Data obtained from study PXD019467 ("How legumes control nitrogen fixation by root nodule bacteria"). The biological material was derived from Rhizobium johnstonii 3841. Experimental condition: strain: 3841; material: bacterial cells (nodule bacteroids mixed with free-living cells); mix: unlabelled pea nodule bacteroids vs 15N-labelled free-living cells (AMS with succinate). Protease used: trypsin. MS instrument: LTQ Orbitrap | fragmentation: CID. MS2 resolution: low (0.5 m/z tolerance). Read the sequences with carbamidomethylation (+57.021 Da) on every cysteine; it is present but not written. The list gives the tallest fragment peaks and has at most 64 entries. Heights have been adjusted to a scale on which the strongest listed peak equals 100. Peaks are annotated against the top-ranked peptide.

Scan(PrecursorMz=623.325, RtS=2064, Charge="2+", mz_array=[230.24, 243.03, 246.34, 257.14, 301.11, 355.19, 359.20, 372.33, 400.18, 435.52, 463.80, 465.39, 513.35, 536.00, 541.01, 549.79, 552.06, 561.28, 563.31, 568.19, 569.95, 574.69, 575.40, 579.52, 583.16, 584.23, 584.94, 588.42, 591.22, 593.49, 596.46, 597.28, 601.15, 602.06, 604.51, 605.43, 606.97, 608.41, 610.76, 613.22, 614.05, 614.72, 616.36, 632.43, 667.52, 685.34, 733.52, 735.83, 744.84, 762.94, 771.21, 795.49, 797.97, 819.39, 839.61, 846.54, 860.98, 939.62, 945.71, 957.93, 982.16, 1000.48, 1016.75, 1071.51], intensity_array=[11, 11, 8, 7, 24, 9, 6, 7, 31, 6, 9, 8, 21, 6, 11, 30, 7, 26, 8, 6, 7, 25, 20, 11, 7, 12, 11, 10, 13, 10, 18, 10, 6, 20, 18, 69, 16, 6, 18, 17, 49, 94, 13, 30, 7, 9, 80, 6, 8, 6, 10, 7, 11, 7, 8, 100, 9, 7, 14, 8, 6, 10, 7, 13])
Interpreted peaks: [(230.24, "b2"), (246.34, "y2"), (301.11, "b3"), (359.20, "y3"), (372.33, "a4"), (400.18, "b4"), (513.35, "b5"), (561.28, "y5"), (596.46, "b6-18"), (614.72, "parent-18^2+"), (632.43, "y6"), (667.52, "b7-18"), (685.34, "b7"), (733.52, "y7"), (846.54, "y8"), (945.71, "y9"), (1000.48, "b10"), (1016.75, "y10"), (1071.51, "b11")]
Candidates, best first: {"DNAVLTADSIAR": "99%"}
Elemental formula: C51H88N16O20
Calculated mass: 1244.6361 Da
Protein: Probable 5-dehydro-4-deoxyglucarate dehydratase (kdgD, Q1MGU3)
Organism: Rhizobium johnstonii
Precursor neutral mass: 1244.635 Da
Order not shown by the fragments: D1-N2, D8-S9